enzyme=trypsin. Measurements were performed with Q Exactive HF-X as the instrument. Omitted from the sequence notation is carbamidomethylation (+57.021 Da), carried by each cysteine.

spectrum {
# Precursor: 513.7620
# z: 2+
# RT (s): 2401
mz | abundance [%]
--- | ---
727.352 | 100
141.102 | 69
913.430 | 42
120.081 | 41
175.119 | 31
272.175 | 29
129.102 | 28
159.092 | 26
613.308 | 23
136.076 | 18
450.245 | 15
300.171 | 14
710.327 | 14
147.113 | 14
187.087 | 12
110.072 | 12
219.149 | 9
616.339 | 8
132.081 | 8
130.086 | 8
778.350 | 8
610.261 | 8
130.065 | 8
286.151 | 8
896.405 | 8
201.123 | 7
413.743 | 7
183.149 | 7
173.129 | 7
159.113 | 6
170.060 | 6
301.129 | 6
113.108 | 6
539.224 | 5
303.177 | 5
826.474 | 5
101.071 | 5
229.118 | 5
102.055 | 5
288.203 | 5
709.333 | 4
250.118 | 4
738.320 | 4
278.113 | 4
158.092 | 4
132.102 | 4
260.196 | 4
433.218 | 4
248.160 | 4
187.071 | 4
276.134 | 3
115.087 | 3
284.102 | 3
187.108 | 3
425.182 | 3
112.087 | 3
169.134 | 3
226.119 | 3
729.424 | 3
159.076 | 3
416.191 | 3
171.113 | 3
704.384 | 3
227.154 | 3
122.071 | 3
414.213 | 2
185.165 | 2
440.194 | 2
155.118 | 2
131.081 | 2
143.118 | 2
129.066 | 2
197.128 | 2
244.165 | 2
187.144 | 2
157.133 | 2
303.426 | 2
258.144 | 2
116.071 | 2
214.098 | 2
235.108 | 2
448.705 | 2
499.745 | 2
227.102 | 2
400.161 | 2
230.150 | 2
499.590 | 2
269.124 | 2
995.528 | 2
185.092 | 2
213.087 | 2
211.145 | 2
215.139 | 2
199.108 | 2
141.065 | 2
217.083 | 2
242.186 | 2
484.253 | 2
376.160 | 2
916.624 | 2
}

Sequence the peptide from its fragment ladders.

The precursor ion at m/z 513.7620 carries charge 2+, so its neutral mass is 1025.509 Da.

y series, reading in from the C-terminus, initial value water plus a proton (19.018):
y1 175.119: +156.101 = R
y2 303.177: +128.058 = Q
y3 450.245: +147.068 = F
y4 613.308: +163.063 = Y
y5 727.352: +114.044 = N
y6 913.430: +186.078 = W
From the last y ion to the whole peptide (MH+): 113.09 = L/I

b-ion series, N-terminus onward, starting at 1.007 (a proton):
b2 300.171: +299.164 = tentatively L/I + W, order unknown
b3 414.213: +114.042 = N

Answer: the peptide is IWNYFQR, with calculated mass 1025.508 Da. The mass differences alone cannot distinguish L from I.

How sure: 99%
Fragment matches:
- y1, 175.119
- y2, 303.177
- y3, 450.245
- y4, 613.308
- y5, 727.352
- y6, 913.430
- b2, 300.171
- b3, 414.213
- y1-NH3, 158.092
- y2-NH3, 286.151
- y3-NH3, 433.218
- y5-NH3, 710.327
- y6-NH3, 896.405
- y6-NH3(2+), 448.705
- a2, 272.175
- int. NY-CO, 250.118
- int. FQ, 276.134
- int. NY, 278.113
- int. WN, 301.129
- int. NYF, 425.182
- Imm-Q, 101.071
- Imm-R-NH3, 112.087
- Imm-F, 120.081
- Imm-Y, 136.076
- Imm-W, 159.092